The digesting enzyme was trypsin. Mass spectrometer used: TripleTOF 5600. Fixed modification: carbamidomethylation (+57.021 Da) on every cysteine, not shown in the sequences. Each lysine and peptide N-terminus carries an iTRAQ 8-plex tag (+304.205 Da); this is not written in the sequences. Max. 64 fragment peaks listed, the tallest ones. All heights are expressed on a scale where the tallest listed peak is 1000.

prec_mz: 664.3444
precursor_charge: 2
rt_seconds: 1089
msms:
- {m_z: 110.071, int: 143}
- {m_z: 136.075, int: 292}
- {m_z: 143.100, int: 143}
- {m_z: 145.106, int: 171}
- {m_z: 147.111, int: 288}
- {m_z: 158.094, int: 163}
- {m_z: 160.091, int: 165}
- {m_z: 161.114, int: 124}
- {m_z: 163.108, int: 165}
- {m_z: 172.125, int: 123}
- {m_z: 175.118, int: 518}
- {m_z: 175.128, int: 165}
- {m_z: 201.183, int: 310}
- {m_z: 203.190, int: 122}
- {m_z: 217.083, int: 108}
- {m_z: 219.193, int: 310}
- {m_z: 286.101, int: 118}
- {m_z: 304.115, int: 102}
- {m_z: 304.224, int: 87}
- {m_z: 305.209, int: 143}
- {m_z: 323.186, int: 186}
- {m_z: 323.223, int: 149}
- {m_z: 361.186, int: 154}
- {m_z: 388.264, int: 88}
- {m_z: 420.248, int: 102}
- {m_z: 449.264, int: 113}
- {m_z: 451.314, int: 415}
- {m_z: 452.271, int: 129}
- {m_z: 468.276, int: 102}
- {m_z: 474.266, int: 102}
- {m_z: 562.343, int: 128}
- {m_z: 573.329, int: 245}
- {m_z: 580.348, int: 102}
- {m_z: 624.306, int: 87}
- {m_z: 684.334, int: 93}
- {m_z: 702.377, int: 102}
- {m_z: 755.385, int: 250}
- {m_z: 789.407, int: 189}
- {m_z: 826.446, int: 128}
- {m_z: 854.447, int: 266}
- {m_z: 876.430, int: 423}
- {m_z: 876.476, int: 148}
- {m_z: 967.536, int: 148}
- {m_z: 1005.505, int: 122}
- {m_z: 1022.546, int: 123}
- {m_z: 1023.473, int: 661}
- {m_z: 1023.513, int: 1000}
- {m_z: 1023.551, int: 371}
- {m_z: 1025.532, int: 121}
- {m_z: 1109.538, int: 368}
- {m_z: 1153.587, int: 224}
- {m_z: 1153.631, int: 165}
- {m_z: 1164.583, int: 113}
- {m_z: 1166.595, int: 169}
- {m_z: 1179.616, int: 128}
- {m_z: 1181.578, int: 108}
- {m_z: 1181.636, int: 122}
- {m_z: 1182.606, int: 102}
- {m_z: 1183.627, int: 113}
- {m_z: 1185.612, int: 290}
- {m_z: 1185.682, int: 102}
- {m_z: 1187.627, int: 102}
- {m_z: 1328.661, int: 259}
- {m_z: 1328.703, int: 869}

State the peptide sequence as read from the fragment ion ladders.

The precursor m/z of 664.3444 at charge 2+ translates to a neutral mass of 1326.674 Da.

y ladder as read from the C-terminus, with water plus a proton (19.018) as the base:
y1 175.118: +156.100 = R
y? 361.186: +186.068 = a gap that fits W, or A + D, or E + G (order open)
y? 474.266: +113.080 = L/I
y? 573.329: +99.063 = V
y? 702.377: +129.048 = E
y? 789.407: +87.030 = S
y? 876.430: +87.023 = S
Gap from the last y ion to MH+: 451.25 = F with the terminal +304.21

Stepping through the b ions from the N-terminus, beginning from a proton (1.007):
b? 755.385: +754.378 = a stretch that the mass alone does not identify
b? 854.447: +99.062 = V
b? 967.536: +113.089 = L/I
b? 1153.587: +186.051 = a gap that fits A + D, or E + G (order open)
Mass difference, last b ion to MH+ minus H2O: 156.08 = R

Partial sequence: FSSEVL[gap 186.051]R. Mass does not tell L from I, so L stands for either.

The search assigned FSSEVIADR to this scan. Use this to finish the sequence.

The gap of 186.051 is AD, calculated 186.064.
The whole peptide comes to 1326.709 Da, against 1326.674 measured.

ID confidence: secure
Peaks accounted for:
  158.09 y1-NH3
  175.12 y1
  286.10 int(SSE-H2O)
  304.12 int(SSE)
  305.21 intact tag
  361.19 y3
  474.27 y4
  573.33 y5
  702.38 y6
  755.39 b4
  789.41 y7
  854.45 b5
  876.43 y8
  967.54 b6
  1153.59 b8